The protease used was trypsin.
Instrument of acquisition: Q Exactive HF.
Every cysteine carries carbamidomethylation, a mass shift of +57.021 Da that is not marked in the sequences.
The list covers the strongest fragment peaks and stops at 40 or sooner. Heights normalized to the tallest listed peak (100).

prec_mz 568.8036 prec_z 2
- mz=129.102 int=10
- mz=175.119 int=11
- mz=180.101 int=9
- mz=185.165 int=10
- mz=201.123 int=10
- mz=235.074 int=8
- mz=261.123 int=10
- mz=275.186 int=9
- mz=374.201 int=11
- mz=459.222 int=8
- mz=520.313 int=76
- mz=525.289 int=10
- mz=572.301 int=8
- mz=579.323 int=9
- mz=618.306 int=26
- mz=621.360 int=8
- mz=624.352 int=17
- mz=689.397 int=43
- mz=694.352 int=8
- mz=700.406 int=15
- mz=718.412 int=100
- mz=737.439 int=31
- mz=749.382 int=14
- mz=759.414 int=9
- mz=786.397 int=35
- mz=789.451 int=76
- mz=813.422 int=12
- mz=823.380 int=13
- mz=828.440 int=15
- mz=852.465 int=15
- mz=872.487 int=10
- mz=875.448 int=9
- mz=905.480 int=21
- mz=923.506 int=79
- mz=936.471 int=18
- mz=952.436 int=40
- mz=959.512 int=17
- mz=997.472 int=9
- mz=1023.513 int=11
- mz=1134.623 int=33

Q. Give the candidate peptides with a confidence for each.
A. LSM[Oxidation]APTPYIK
Confidence: 99%

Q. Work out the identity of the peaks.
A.
m/z 520.313: y4
m/z 621.360: y5
m/z 718.412: y6
m/z 789.451: y7
m/z 1023.513: y9
m/z 201.123: b2
m/z 129.102: y1-H2O
m/z 700.406: y6-H2O
m/z 872.487: y8-CH4SO
m/z 959.512: y9-CH4SO
m/z 459.222: internal PTPY

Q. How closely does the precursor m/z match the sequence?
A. theoretical_mz=568.8046; error=-1.8 ppm.

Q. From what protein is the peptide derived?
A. Cytochrome b-c1 complex subunit Rieske, mitochondrial (risp, Q8HEB4), residues 74 to 83 (other genes whose proteins hold it: 1).